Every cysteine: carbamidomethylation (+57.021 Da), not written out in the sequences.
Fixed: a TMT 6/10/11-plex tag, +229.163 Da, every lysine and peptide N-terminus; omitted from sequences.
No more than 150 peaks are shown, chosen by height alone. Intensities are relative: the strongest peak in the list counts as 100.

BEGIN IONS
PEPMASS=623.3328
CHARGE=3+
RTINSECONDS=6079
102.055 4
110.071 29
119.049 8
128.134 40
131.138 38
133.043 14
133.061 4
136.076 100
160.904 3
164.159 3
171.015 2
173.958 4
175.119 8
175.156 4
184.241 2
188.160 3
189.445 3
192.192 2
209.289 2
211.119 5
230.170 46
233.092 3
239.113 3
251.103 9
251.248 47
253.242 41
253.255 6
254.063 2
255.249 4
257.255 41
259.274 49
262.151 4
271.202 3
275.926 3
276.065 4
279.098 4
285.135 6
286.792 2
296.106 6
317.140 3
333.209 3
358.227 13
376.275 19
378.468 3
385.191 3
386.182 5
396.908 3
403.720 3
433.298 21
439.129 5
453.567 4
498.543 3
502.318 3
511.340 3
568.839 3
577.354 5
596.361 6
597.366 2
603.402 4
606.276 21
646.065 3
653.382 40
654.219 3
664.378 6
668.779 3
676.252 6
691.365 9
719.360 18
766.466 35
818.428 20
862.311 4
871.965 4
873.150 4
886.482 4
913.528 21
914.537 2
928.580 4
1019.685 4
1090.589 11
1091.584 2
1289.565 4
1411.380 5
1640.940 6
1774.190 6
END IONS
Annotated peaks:
- 102.055: imm(E)
- 128.134: tag reporter
- 131.138: tag reporter
- 133.043: imm(C(cam))
- 230.170: tag ion
- 376.275: y1
- 433.298: y2
- 502.318: y3-H2O
- 577.354: y4
- 606.276: b3
- 664.378: y5
- 691.365: a4
- 719.360: b4
- 818.428: b5
Candidate: DTCIVISGESGSGK
Match confidence: good
PTMs: only the fixed ones
Monoisotopic mass: 1866.9763 Da
Mass error: +0.2 ppm
Observed mass: 1866.977 Da
Residues whose order the peaks leave open: D1-C3, I6-E9, G11-S12

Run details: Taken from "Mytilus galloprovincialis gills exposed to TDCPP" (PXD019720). The material is from Mytilus galloprovincialis. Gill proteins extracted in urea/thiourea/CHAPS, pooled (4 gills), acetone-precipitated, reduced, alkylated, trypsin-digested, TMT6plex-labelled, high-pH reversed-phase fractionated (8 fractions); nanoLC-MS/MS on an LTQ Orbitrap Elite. Recorded for this sample: run type: fraction series; material: gills; mixed conditions: control, solvent control (acetone) and TDCPP 10 µg/L at 7 and 28 days; extract: high pH reversed-phase peptide fraction; fraction: fraction 3. The protease here was trypsin. MS instrument: LTQ Orbitrap Elite.